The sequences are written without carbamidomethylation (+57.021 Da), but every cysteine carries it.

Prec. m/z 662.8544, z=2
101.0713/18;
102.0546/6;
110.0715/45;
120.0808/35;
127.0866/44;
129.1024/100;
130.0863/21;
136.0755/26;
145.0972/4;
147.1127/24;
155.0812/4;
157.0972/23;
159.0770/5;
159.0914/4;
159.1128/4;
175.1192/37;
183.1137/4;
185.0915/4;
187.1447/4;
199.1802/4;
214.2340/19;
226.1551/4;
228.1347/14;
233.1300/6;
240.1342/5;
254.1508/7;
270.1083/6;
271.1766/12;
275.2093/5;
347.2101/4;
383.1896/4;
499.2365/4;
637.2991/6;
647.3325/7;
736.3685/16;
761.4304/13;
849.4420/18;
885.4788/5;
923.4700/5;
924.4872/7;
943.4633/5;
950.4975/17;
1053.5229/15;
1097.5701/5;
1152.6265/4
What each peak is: 147.1127 is y1, 275.2093 is y2, 637.2991 is y5, 736.3685 is y6, 849.4420 is y7, 950.4975 is y8, 1097.5701 is y9, 157.0972 is b2, 228.1347 is b3, 130.0863 is y1-17, 129.1024 is a2, 120.0808 is Imm-F
Interpretation: VGAFTIVCSDKK (confidence 90%)
Mods: only the fixed ones; Chemical formula: C58H97N15O18S; Share of listed intensity explained: 45%; Backbone bonds with an ion: 8 of 11; Protein match: Aspartate aminotransferase (DPMN_173417, A0A9D4E5F0); Position in protein: 288-299; Order not shown by the fragments: V1-G2, C8-D10

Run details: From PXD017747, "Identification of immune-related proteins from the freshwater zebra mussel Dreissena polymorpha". The sample was obtained from Dreissena polymorpha. Digestion was done with trypsin. The mass spectrometer was Q Exactive HF.